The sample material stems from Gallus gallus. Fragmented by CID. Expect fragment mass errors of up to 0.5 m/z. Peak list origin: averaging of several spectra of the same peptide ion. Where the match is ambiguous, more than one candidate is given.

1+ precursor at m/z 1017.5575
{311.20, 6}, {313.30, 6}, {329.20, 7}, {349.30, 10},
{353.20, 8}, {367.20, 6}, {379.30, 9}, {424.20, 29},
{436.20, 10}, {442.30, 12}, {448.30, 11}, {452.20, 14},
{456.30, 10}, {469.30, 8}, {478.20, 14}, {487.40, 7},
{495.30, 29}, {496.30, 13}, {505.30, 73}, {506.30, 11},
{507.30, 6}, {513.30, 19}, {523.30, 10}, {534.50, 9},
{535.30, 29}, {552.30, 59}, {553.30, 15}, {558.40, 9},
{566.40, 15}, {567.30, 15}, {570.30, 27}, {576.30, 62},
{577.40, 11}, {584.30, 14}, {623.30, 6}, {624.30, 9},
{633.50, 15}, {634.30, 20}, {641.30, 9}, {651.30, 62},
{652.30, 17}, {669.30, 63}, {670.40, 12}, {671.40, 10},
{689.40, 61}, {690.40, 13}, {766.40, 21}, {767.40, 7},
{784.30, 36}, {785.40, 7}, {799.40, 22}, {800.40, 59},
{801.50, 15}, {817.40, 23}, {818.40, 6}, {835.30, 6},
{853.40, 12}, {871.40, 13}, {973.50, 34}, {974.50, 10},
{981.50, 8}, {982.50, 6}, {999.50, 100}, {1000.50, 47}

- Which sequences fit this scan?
  TVQLAGVDSK (prob. 99%)

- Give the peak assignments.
  311.20 (b3-H2O) | 442.30 (b4) | 448.30 (y4) | 495.30 (b5-H2O) | 496.30 (b5-H2O M+1) | 505.30 (y5) | 506.30 (y5 M+1) | 513.30 (b5) | 552.30 (b6-H2O) | 553.30 (b6-H2O M+1) | 570.30 (b6) | 576.30 (y6) | 577.40 (y6 M+1) | 651.30 (b7-H2O) | 652.30 (b7-H2O M+1) | 669.30 (b7) | 670.40 (b7 M+1) | 689.40 (y7) | 690.40 (y7 M+1) | 766.40 (b8-H2O) | 767.40 (b8-H2O M+1) | 784.30 (b8) | 785.40 (b8 M+1) | 799.40 (y8-H2O) | 800.40 (y8-NH3) | 801.50 (y8-NH3 M+1) | 817.40 (y8) | 818.40 (y8 M+1) | 853.40 (b9-H2O) | 871.40 (b9) | 999.50 (p-H2O)